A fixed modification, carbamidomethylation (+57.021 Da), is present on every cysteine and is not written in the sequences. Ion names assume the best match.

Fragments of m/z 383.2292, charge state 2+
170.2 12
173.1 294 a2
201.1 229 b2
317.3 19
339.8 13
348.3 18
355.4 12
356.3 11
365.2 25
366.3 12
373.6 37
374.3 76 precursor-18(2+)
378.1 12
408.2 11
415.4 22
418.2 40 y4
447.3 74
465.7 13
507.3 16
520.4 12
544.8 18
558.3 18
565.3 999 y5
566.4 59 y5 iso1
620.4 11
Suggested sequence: SLFTGLK, almost certain, 99%
Modified residues: none
Theoretical neutral mass: 764.4432 Da
Precursor error: +0.8 ppm
Matched intensity: 82%
Backbone bonds with an ion: 2 of 6
Observed mass: 764.444 Da
Stretches of unproven order: S1-L2, T4-K7

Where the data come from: The biological material was derived from Magallana gigas. Experimental condition: material: gill mitochondria; extract: phosphoprotein-enriched mitochondrial proteins. enzyme=trypsin. Expect fragment mass errors of up to 0.5 m/z.